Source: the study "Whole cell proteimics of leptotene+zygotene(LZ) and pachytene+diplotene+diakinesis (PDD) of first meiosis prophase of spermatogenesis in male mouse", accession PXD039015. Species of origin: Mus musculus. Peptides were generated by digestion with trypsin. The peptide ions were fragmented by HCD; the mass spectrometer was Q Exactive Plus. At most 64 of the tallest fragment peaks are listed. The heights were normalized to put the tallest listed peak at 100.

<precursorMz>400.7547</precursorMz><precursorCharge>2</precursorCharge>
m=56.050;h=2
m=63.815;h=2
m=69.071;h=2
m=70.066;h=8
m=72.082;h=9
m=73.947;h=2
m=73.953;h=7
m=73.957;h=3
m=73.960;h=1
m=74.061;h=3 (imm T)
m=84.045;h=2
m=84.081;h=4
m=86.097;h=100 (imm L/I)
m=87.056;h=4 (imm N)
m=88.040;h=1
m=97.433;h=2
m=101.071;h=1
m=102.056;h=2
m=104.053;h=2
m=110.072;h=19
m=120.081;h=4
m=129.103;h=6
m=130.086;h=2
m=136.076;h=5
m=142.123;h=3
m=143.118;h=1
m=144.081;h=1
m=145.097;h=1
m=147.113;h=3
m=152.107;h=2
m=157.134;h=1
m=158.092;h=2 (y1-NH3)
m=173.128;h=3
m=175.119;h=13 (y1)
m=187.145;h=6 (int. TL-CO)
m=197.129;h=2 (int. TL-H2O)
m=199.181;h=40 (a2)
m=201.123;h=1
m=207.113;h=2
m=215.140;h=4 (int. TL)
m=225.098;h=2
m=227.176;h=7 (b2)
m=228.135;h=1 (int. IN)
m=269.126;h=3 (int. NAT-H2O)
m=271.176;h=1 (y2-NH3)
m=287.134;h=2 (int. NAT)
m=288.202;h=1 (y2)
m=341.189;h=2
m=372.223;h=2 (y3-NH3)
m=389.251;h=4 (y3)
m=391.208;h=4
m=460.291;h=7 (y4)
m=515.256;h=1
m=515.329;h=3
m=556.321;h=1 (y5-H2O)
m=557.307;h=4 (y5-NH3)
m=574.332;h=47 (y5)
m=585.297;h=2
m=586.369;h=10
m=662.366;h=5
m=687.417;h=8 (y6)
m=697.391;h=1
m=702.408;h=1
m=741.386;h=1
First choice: LINATLR (probable, 90%) / ILNATLR (unlikely, 10%)
Mass alone cannot separate the I and L versions.
Monoisotopic mass: 799.4916 Da | Precursor mass error: +4.1 ppm | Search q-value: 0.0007